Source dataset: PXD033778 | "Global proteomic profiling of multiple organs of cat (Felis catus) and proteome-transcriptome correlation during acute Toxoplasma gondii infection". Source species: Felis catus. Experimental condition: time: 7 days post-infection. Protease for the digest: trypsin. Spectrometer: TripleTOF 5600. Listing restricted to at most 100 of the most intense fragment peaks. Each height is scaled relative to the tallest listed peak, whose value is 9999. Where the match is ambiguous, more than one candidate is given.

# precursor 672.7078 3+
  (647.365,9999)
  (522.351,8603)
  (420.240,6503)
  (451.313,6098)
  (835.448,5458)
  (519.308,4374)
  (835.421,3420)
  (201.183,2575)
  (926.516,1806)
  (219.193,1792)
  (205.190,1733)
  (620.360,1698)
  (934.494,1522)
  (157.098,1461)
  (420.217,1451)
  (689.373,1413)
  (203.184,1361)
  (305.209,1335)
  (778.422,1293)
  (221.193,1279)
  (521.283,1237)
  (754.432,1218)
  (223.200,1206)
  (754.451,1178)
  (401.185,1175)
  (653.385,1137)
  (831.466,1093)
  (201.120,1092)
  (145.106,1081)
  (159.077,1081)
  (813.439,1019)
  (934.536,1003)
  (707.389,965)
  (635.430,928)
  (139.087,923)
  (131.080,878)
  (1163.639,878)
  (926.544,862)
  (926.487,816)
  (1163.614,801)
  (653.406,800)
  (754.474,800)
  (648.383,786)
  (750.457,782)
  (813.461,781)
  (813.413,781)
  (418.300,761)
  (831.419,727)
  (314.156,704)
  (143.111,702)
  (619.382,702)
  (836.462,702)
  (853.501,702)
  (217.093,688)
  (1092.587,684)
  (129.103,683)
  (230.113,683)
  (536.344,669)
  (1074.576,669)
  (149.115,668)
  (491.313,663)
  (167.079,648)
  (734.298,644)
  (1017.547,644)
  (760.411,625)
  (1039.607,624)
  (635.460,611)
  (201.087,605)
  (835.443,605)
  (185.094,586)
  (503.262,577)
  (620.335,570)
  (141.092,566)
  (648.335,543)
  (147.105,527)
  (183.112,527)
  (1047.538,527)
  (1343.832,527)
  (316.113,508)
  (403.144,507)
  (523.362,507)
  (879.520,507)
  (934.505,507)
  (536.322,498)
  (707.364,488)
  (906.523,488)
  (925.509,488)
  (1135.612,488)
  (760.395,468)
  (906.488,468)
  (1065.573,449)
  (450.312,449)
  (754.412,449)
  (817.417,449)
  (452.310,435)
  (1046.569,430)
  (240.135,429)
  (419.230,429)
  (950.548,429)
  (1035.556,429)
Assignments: 451.31 y1 +K[+304.2054] | 522.35 y2 +A | 653.41 y3 +M | 754.45 y4 +T | 853.50 y5 +V | 420.24 b1 +[+304.2054]-D | 521.28 b2 +T | 620.36 b3 +V | 707.39 b4 +S | 778.42 b5 +A | 835.45 b6 +G | 934.51 b7 +V | 1035.56 b8 +T | 1092.59 b9 +G | 1163.61 b10 +A | 906.52 y6-H2O | 1065.57 y8-NH3 | 689.37 b4-H2O | 760.41 b5-H2O | 1017.55 b8-H2O | 1074.58 b9-H2O | 230.11 TGA internal | 305.21 intact tag
Interpretation: [+304.2054]-DTVSAGVTGAVTMAK[+304.2054] (near certain, 99%)
Modifications: an iTRAQ 8-plex tag on the N-terminus and an iTRAQ 8-plex tag on K15 | Molecular formula: C72[13C]14H150N22[15N]2O28S | Monoisotopic mass: 2015.1182 Da | Precursor error: -8.3 ppm | Matched intensity: 36% | Backbone bonds with an ion: 14 of 14 | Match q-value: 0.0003 | Protein: Perilipin 4 (PLIN4, A0ABI8ARC9) | Stretches of unproven order: none